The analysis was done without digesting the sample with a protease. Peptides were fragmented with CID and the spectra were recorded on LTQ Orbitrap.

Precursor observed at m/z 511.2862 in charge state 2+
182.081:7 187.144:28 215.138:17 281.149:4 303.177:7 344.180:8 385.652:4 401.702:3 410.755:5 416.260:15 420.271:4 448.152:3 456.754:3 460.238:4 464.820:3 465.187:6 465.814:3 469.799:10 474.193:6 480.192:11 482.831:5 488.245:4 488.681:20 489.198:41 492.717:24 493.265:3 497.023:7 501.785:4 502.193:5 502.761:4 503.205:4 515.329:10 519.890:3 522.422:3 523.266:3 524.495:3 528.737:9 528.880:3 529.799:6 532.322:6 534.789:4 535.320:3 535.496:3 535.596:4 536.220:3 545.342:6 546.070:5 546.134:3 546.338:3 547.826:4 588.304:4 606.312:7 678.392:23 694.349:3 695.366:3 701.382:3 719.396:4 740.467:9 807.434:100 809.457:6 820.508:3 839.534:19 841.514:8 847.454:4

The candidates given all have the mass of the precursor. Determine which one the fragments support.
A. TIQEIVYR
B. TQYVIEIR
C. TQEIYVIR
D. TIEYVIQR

TIEYVIQR (D).

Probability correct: 0.99
Peak labels: y2 303.177, y3 416.260, y4 515.329, y5 678.392, y6 807.434, b2 215.138, b3 344.180, b5 606.312, b6 719.396, b7 847.454, b5-18 588.304, b6-18 701.382, a2 187.144